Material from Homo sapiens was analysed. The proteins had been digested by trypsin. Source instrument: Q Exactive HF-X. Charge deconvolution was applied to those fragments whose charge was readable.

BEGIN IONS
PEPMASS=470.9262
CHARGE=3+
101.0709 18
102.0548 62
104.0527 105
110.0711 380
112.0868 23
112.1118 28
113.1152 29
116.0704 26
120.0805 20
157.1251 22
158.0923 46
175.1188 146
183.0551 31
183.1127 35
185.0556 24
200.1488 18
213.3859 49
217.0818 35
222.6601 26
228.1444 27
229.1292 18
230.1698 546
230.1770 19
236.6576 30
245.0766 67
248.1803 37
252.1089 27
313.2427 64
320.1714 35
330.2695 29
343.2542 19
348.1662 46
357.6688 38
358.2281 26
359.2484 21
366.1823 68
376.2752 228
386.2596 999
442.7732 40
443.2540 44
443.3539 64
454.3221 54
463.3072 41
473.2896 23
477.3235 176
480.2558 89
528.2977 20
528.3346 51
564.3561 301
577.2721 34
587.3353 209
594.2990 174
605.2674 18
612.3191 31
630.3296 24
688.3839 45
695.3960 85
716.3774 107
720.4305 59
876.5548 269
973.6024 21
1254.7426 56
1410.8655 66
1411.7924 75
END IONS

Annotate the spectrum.
376.2752  y1
477.3235  y2
564.3561  y3
695.3960  y4
236.6576  b2^2
587.3353  b3
716.3774  b4
359.2484  y1-NH3
228.1444  b2-NH3^2
688.3839  a4
102.0548  E immonium
104.0527  M immonium
230.1698  whole tag

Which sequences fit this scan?
1) NK(tmt)DEMSTK(tmt) (very strong, 99%)

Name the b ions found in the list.
b2, b3 and b4.

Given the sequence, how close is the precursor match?
Theory gives m/z 470.9269; the error is then -1.6 ppm.

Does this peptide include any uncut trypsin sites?
1, after K2.